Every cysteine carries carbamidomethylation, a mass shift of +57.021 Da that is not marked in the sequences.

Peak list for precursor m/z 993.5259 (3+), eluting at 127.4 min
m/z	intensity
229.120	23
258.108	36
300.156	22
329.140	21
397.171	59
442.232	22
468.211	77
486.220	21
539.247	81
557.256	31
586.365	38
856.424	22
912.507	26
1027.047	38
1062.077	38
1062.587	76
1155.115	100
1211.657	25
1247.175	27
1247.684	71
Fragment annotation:
m/z 1155.115: y20^2
m/z 539.247: b6-H2O
m/z 468.211: b5-H2O
m/z 1062.587: y19^2 M+1
m/z 1247.684: y22^2 M+1
m/z 397.171: b4-H2O
m/z 1062.077: y19^2
m/z 586.365: y5
m/z 258.108: internal-ADA
m/z 557.256: b6
m/z 1247.175: y22^2
m/z 912.507: y16^2
m/z 1211.657: y21^2
m/z 229.120: b2
m/z 856.424: b8
m/z 300.156: b3
m/z 486.220: b5
Best candidate: EVADAALWALDNPGISREELLEGLIQR
Reliability: very likely
Elemental formula: C131H212N36O43; Error: +1.7 ppm; Share of listed intensity explained: 91%; Cleavages seen: 8 of 26; Protein: DNA gyrase subunit A (gyrA, A0ACD4B600); Residues: 197-223

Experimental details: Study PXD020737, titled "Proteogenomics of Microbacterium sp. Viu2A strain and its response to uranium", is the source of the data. Species: Microbacterium sp. Proteins separated briefly by SDS-PAGE, excised as polyacrylamide bands, trypsin-digested; peptides analysed by nanoLC-MS/MS on a Q Exactive HF with a 180-min gradient. Conditions of this sample: strain: Viu2A. Peptides were produced with trypsin as the protease. Spectrometer: Q Exactive HF.